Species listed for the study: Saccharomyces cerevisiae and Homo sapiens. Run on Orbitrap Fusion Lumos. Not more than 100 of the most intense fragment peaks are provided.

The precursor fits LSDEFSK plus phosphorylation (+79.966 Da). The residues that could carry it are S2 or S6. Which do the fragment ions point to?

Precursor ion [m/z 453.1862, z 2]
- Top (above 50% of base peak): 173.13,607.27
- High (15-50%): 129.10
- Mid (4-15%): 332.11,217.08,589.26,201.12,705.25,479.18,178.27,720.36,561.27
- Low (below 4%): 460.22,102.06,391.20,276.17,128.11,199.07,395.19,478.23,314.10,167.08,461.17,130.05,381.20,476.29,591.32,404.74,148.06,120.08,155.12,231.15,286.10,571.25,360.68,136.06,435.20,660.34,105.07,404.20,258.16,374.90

A fit to b2+ at 201.12, y2+ at 314.10 and y5+ at 705.25 is obtained with S6 and not with S2. LSDEFS(+79.97)K, modified at S6.

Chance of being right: 95%
Annotated peaks: 314.10 -> y2+ | 461.17 -> y3+ | 705.25 -> y5+ | 201.12 -> b2+ | 129.10 -> y1-H2O+ | 607.27 -> y5-H3PO4+ | 173.13 -> a2+ | 404.20 -> parent-H3PO4++ | 332.11 -> SDE internal | 479.18 -> SDEF internal | 102.06 -> imm E | 120.08 -> imm F